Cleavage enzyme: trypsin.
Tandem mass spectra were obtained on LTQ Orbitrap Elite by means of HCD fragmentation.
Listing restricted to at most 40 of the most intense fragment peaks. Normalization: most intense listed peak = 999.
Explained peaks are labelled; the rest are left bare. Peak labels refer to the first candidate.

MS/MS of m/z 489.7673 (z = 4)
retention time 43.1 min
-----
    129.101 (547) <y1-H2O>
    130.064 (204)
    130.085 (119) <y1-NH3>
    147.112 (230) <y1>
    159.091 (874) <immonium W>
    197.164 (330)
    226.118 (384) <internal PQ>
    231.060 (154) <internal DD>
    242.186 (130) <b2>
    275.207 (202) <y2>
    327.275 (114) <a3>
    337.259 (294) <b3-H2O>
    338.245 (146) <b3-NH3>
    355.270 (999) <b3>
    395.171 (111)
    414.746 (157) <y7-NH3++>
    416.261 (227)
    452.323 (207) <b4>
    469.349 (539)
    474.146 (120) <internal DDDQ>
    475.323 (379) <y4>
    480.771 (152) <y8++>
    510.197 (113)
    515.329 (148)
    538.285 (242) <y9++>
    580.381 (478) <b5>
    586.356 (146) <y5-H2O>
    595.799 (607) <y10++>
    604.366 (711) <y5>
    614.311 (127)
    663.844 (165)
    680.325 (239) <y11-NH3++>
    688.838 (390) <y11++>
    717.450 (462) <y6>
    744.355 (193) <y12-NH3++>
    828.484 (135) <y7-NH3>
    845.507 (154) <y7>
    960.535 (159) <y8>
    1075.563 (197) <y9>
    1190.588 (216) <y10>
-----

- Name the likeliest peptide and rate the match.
  KLLPQWDDDQIESLKK 0.99